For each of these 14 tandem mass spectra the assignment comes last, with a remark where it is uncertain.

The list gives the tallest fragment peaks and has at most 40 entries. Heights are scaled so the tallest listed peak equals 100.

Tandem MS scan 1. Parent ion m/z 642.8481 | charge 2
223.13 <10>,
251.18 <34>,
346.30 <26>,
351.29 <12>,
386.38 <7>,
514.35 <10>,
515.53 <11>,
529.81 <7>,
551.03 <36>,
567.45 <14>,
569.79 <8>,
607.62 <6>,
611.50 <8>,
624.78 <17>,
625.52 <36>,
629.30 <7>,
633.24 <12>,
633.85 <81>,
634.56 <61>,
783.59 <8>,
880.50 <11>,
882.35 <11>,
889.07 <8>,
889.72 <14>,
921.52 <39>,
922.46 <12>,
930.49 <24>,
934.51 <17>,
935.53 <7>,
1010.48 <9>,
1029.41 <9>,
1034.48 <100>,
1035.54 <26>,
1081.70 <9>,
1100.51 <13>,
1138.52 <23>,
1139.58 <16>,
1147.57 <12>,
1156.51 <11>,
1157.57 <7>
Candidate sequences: no reliable match

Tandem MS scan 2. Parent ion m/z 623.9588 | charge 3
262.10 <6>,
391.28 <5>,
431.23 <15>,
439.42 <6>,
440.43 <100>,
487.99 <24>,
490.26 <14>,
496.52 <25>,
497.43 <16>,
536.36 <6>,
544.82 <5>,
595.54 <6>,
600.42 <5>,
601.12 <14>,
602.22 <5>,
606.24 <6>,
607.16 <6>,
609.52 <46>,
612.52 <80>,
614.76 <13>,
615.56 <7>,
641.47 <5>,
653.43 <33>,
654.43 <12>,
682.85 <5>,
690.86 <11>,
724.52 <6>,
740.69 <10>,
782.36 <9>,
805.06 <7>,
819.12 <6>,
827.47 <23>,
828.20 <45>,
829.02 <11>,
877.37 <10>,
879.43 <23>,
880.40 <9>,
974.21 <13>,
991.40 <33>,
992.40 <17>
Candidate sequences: unidentified

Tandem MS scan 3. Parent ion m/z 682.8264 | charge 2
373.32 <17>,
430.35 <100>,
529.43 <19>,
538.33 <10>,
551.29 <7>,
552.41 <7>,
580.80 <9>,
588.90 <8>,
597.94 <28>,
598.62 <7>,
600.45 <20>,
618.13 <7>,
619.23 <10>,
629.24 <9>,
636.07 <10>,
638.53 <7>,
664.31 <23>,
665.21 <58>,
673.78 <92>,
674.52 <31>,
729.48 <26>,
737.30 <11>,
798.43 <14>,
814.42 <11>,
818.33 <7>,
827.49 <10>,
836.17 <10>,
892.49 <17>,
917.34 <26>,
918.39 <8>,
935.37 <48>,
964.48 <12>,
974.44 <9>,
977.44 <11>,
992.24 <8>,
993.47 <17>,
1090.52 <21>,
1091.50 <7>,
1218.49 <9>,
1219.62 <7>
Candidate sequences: no confident match

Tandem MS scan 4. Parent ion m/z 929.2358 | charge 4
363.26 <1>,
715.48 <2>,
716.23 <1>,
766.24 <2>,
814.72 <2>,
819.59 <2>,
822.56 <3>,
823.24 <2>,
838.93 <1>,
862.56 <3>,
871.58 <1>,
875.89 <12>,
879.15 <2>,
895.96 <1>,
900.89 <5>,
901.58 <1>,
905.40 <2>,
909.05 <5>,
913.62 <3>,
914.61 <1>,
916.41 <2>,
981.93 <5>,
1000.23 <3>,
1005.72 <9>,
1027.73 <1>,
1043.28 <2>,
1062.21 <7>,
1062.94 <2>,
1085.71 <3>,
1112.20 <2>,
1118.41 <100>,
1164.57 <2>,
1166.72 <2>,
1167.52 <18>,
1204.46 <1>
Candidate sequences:
1) NTM[Oxidation]PAGIAGADDEKASGIELIITRPLGGAQLTANFGK - 0.90
Residues whose order the peaks leave open: N1-M3, P4-A5, G6-I18, E19-L20, T23-K37
Annotated peaks: 1118.41 (y34 3+); 1062.21 (y32 3+); 1000.23 (y19 2+); 822.56 (y16 2+); 879.15 (y17 2+); 766.24 (y15 2+)

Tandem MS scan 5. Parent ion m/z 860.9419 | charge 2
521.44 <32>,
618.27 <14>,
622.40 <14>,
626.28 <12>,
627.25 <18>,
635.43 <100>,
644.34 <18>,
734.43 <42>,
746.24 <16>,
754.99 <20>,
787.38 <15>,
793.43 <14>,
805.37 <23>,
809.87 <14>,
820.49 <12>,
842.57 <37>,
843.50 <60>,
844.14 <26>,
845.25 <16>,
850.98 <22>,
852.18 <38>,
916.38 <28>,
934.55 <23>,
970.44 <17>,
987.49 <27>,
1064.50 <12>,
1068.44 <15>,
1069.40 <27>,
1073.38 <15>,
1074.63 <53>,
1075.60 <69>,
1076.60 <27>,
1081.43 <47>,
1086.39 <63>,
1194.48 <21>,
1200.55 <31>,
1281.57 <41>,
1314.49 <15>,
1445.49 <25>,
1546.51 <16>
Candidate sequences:
1) VLNLSIM[Oxidation]EAVNNMTR - 0.99
Residues whose order the peaks leave open: V1-L2, N3-L4
Annotated peaks: 635.43 (y5); 1086.39 (b10); 1081.43 (y9); 734.43 (y6); 1281.57 (y11); 852.18 (p-H2O 2+); 521.44 (y4); 1200.55 (b11); 916.38 (b8); 1069.40 (b10-NH3); 987.49 (b9); 1445.49 (b13); 934.55 (y8); 805.37 (y7); 1194.48 (y10); 754.99 (y13 2+); 970.44 (b9-NH3); 1546.51 (b14); 1068.44 (b10-H2O); 787.38 (b7); 1314.49 (b12); 622.40 (b6-H2O); 618.27 (y5-NH3); 1064.50 (y9-NH3)

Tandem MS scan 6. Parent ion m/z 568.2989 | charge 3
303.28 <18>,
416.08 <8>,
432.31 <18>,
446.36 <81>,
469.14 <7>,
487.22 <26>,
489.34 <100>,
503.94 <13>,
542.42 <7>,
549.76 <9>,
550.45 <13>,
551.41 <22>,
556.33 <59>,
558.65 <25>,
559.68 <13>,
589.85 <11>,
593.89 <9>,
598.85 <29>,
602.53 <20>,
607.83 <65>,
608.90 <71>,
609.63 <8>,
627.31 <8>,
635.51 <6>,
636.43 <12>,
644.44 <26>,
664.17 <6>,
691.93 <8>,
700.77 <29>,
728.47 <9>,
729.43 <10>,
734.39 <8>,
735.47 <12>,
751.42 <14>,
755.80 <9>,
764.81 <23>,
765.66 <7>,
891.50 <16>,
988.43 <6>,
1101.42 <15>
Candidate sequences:
1) NSTLAPLGSM[Oxidation]LIGEGAR - 0.99
Residues whose order the peaks leave open: N1-S2, T3-L4, P6-L7, G8-M10, E14-G15
Annotated peaks: 489.34 (y5); 608.90 (y12 2+); 607.83 (b12 2+); 556.33 (a6); 700.77 (y14 2+ or b14 2+); 598.85 (b12-H2O 2+); 487.22 (b5); 644.44 (y13 2+); 764.81 (b16 2+); 551.41 (b11 2+ or y11-H2O 2+); 602.53 (y6); 432.31 (y4); 303.28 (y3 or b3); 751.42 (y15 2+); 503.94 (y10 2+); 636.43 (b13 2+); 729.43 (b15 2+); 691.93 (b14-H2O 2+ or y14-H2O 2+); 627.31 (b13-H2O 2+); 416.08 (b4); 542.42 (b11-H2O 2+); 988.43 (b10); 635.51 (y13-H2O 2+)

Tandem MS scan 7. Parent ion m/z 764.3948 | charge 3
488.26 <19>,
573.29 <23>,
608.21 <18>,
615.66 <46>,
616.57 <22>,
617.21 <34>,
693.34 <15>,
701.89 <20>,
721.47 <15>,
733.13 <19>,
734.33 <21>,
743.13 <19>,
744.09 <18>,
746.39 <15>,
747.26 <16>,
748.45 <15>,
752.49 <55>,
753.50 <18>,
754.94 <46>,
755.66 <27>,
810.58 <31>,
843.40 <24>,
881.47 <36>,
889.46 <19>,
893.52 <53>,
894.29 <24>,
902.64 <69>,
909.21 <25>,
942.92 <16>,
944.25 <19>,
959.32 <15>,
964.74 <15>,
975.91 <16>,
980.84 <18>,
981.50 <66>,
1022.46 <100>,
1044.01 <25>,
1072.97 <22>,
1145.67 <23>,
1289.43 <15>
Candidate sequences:
1) SVGMLPLSEM[Oxidation]VEIQTNAAGVTK - 0.85
Residues whose order the peaks leave open: S1-M4, P6-M10, V11-E12, Q14-A17, A18-V20
Annotated peaks: 1022.46 (b20 2+); 902.64 (y17 2+); 615.66 (y12 2+); 909.21 (b17 2+); 1072.97 (b21 2+); 701.89 (b13 2+); 488.26 (b5); 889.46 (y9); 1289.43 (b12); 959.32 (y18 2+)

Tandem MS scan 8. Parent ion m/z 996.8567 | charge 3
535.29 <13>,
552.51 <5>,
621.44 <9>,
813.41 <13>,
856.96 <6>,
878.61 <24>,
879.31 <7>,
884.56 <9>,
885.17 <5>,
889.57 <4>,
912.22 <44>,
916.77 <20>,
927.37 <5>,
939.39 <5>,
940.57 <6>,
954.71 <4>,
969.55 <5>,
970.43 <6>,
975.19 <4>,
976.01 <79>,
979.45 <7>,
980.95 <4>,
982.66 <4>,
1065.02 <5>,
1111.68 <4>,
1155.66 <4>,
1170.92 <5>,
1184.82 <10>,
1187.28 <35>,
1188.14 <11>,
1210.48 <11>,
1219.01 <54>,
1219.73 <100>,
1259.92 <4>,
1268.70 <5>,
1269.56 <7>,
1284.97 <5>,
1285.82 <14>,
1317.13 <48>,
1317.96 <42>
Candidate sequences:
1) LGANPVPM[Oxidation]QIAIGAEEDFKGVVDLITM[Oxidation]K - 0.90
Residues whose order the peaks leave open: L1-A3, M8-I12, G13-D23, L24-K28
Annotated peaks: 1219.01 (y22 2+); 1317.13 (y24 2+); 878.61 (y24 3+); 916.77 (y25 3+); 535.29 (b6-NH3); 813.41 (y22 3+); 1210.48 (y22-H2O 2+ or y22-NH3 2+); 1184.82 (b23 2+); 621.44 (y5); 884.56 (y16 2+); 1268.70 (y23 2+); 552.51 (b6); 1170.92 (y21 2+)

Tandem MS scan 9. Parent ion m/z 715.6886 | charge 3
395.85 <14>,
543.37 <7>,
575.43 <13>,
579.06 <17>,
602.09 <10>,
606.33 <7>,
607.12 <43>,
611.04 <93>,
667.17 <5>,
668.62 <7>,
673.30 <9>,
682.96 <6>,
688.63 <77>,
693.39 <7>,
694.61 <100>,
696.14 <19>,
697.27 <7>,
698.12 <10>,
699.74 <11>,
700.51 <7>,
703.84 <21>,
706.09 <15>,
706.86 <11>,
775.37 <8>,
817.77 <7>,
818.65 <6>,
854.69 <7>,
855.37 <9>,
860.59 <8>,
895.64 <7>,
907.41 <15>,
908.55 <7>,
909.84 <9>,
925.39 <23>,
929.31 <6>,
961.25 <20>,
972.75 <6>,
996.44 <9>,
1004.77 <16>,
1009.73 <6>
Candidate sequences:
1) HSMELLVDAPM[Oxidation]DM[Oxidation]GLGIKR - 0.90
Residues whose order the peaks leave open: E4-V7, P10-D12, M13-R19
Annotated peaks: 611.04 (y11 2+); 925.39 (b8); 961.25 (y17 2+); 1004.77 (y18 2+); 907.41 (b8-H2O); 395.85 (y7 2+); 575.43 (y10 2+); 996.44 (b9); 895.64 (y16 2+); 693.39 (b6-H2O); 908.55 (b8-H2O isotope); 668.62 (y12 2+)

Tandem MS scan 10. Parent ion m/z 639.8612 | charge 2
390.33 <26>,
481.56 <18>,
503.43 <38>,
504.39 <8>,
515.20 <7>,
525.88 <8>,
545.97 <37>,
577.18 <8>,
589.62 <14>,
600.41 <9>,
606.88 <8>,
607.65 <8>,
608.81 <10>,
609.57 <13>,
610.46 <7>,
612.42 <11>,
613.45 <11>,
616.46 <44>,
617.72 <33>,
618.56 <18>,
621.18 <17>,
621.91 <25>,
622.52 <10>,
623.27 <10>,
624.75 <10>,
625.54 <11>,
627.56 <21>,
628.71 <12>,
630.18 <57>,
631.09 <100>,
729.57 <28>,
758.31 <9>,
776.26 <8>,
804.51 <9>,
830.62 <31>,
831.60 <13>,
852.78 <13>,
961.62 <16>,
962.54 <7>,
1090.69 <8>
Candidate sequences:
1) TSEMTLLISKR - 0.99
Residues whose order the peaks leave open: S9-R11
Annotated peaks: 631.09 (p-H2O 2+); 616.46 (y5); 503.43 (y4); 545.97 (y9 2+); 830.62 (y7); 729.57 (y6); 390.33 (y3); 481.56 (y8 2+); 961.62 (y8); 589.62 (y10 2+); 831.60 (y7 isotope); 1090.69 (y9); 776.26 (b7); 504.39 (y4 isotope); 962.54 (y8 isotope)

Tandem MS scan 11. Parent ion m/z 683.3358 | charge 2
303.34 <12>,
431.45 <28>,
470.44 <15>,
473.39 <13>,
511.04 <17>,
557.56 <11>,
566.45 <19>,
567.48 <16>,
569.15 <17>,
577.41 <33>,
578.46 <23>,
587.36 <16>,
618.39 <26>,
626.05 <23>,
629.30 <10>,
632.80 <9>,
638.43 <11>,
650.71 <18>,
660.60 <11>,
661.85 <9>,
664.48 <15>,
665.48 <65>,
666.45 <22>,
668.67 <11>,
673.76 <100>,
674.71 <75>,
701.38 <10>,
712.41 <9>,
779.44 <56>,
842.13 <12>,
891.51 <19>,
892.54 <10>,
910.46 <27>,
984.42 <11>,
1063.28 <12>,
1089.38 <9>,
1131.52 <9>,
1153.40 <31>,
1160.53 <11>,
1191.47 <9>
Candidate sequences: no confident match

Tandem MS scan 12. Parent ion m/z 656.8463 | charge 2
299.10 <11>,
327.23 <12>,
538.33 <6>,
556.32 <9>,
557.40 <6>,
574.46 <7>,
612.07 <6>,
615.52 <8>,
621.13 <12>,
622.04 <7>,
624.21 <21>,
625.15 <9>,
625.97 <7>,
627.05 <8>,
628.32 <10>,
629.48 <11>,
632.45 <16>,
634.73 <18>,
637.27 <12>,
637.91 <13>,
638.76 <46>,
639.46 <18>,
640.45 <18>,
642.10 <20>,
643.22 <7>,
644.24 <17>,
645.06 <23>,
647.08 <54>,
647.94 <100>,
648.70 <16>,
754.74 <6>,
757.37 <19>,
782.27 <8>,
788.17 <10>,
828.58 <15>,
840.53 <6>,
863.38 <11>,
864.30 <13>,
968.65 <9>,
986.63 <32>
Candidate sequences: no reliable match

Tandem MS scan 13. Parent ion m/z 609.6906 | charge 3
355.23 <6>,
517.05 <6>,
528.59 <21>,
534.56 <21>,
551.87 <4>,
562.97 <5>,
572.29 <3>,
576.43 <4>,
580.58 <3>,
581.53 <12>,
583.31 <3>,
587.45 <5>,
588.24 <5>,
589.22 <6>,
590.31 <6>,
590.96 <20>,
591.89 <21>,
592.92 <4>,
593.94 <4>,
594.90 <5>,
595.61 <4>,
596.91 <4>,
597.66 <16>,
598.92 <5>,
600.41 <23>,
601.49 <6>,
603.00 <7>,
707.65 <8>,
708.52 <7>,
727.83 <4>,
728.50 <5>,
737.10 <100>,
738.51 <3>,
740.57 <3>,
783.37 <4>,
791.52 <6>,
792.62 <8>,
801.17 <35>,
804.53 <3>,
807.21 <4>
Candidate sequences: no confident match

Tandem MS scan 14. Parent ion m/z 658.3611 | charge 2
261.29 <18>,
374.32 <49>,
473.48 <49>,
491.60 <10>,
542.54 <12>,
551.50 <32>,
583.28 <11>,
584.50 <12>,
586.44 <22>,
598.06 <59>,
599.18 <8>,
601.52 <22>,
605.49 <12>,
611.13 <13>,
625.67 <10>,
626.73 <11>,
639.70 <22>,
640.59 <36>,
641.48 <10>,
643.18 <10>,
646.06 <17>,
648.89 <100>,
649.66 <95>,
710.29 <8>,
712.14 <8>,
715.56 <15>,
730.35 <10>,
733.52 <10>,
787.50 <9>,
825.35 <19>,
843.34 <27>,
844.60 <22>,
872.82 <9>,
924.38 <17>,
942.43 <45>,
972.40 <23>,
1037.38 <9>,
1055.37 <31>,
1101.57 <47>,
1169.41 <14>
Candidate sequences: unknown

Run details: Organisms in this study: Bathymodiolus thermophilus and Bathymodiolus azoricus. Digestion: trypsin. Expect fragment mass errors of up to 0.5 m/z.